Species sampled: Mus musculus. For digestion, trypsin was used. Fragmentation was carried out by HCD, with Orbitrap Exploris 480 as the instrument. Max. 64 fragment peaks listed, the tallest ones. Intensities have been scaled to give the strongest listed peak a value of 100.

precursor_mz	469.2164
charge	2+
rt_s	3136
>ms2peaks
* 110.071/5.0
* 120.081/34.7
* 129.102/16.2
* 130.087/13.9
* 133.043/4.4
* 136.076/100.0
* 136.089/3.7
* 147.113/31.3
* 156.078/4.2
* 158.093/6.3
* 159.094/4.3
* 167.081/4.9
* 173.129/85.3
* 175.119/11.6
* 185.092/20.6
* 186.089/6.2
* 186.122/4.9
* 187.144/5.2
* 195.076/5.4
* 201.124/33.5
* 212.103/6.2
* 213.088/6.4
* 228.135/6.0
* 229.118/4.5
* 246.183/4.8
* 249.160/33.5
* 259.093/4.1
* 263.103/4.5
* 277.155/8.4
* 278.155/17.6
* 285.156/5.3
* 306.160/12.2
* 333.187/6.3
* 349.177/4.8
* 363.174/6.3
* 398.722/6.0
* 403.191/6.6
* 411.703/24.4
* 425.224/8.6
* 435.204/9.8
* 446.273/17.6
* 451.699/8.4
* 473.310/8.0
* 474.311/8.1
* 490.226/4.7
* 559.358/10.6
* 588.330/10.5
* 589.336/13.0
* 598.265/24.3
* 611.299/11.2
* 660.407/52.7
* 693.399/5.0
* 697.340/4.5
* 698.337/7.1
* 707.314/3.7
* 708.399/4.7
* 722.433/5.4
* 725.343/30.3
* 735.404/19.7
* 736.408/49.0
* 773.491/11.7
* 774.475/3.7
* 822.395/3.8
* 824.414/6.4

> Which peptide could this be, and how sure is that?
1. DPNWFMK, confident

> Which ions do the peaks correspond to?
[(120.081, "F immonium"), (129.102, "y(1)-H2O"), (130.087, "y(1)-NH3"), (147.113, "y(1)"), (159.094, "W immonium"), (185.092, "a(2)"), (195.076, "b(2)-H2O"), (213.088, "b(2)"), (278.155, "y(2)"), (306.160, "y(4)²⁺"), (363.174, "y(5)²⁺"), (403.191, "y(6)-NH3²⁺"), (411.703, "y(6)²⁺"), (425.224, "y(3)"), (611.299, "y(4)"), (725.343, "y(5)"), (822.395, "y(6)")]

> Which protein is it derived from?
Transgelin (Tagln, P37804), residues 148 to 154.

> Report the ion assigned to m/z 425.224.
What appears at m/z 425.224 is y(3), namely the last 3 residues (FMK), charge 1+.